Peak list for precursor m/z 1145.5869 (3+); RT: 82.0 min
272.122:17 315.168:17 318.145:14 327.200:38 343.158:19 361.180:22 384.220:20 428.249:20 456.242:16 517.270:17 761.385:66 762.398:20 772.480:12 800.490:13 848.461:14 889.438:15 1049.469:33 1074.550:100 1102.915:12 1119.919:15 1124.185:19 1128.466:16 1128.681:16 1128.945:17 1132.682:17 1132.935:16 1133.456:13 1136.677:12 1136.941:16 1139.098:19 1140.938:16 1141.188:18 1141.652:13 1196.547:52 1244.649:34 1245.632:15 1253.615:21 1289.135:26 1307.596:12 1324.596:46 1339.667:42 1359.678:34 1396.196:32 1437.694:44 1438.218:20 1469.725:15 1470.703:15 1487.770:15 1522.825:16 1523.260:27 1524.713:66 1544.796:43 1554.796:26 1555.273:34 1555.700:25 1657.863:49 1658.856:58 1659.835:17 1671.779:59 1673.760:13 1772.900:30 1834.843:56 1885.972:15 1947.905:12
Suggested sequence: NLVGLM[Oxidation]LTANDYEVIDLGKDVAPEQFVEAVR
Conf.: 99%
Calculated mass: 3433.7439 Da; Precursor error: -1.5 ppm; Intensity explained: 37%; Cleavages seen: 17 of 30; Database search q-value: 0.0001; Precursor neutral mass: 3433.739 Da; Order taken from the database: N1-V3, N10-D11, Y12-V14, V21-A22, P23-E24, Q25-R31
Peak annotations:
272.122 17 unassigned
315.168 17 unassigned
318.145 14 internal GLM[Oxidation]
327.200 38 b3
343.158 19 unassigned
361.180 22 unassigned
384.220 20 b4
428.249 20 unassigned
456.242 16 unassigned
517.270 17 unassigned
761.385 66 unassigned
762.398 20 unassigned
772.480 12 unassigned
800.490 13 unassigned
848.461 14 y7
889.438 15 unassigned
1049.469 33 unassigned
1074.550 100 y9
1102.915 12 unassigned
1119.919 15 unassigned
1124.185 19 unassigned
1128.466 16 unassigned
1128.681 16 unassigned
1128.945 17 unassigned
1132.682 17 unassigned
1132.935 16 unassigned
1133.456 13 unassigned
1136.677 12 unassigned
1136.941 16 unassigned
1139.098 19 y20^2
1140.938 16 unassigned
1141.188 18 unassigned
1141.652 13 unassigned
1196.547 52 unassigned
1244.649 34 y11
1245.632 15 unassigned
1253.615 21 y22^2
1289.135 26 y23^2
1307.596 12 unassigned
1324.596 46 unassigned
1339.667 42 y24^2
1359.678 34 y12
1396.196 32 y25^2
1437.694 44 unassigned
1438.218 20 unassigned
1469.725 15 y26^2
1470.703 15 unassigned
1487.770 15 y13
1522.825 16 unassigned
1523.260 27 unassigned
1524.713 66 unassigned
1544.796 43 y14
1554.796 26 unassigned
1555.273 34 unassigned
1555.700 25 unassigned
1657.863 49 y15
1658.856 58 y15+i
1659.835 17 unassigned
1671.779 59 unassigned
1673.760 13 unassigned
1772.900 30 y16
1834.843 56 unassigned
1885.972 15 y17
1947.905 12 unassigned

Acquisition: The origin of the sample is Moorella thermoacetica ATCC 39073. The study asks how sporulation temperature affects the structure and protein composition of Moorella thermoacetica spores. Spores were produced at the optimal (55 °C) or low-limit (45 °C) temperature, and total spore protein extracts were compared by label-free shotgun proteomics on three biological replicates per temperature. Sample conditions: strain: ATCC 39073; material: spores; treatment: sporulation at 55 °C; medium: meat liver agar; extract: total spore protein extract. Proteins were cut into peptides with trypsin. Instrument: Exactive Plus, HCD.